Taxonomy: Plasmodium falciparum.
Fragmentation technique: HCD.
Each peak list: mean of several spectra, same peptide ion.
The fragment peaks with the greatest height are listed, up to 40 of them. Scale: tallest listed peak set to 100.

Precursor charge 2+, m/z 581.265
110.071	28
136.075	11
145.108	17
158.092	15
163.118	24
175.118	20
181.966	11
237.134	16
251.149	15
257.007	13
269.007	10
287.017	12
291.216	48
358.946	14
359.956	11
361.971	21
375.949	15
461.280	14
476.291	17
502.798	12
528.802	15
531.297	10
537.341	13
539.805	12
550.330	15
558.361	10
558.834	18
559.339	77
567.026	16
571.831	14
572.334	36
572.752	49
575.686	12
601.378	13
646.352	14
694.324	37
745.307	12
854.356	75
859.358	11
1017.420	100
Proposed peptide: [+144.1021]-YC[+57.0215]NYNQR
Probability: 99%
Mods: an iTRAQ 4-plex tag on the N-terminus and carbamidomethylation on C2 | Chemical formula: C46[13C]3H72N15[15N]O15S | Calculated mass: 1160.5155 Da | Backbone bonds with an ion: 5 of 6 | Residues whose order the peaks leave open: N3-Y4
Interpreted peaks:
110.071	28 n/a
136.075	11 Y immonium
145.108	17 whole tag
158.092	15 y1-NH3
163.118	24 n/a
175.118	20 y1
181.966	11 n/a
237.134	16 n/a
251.149	15 n/a
257.007	13 n/a
269.007	10 n/a
287.017	12 n/a
291.216	48 n/a
358.946	14 n/a
359.956	11 n/a
361.971	21 n/a
375.949	15 n/a
461.280	14 n/a
476.291	17 n/a
502.798	12 n/a
528.802	15 n/a
531.297	10 n/a
537.341	13 n/a
539.805	12 n/a
550.330	15 n/a
558.361	10 n/a
558.834	18 n/a
559.339	77 n/a
567.026	16 n/a
571.831	14 n/a
572.334	36 n/a
572.752	49 precursor-NH3 2+
575.686	12 n/a
601.378	13 n/a
646.352	14 n/a
694.324	37 y5
745.307	12 b4
854.356	75 y6
859.358	11 b5
1017.420	100 n/a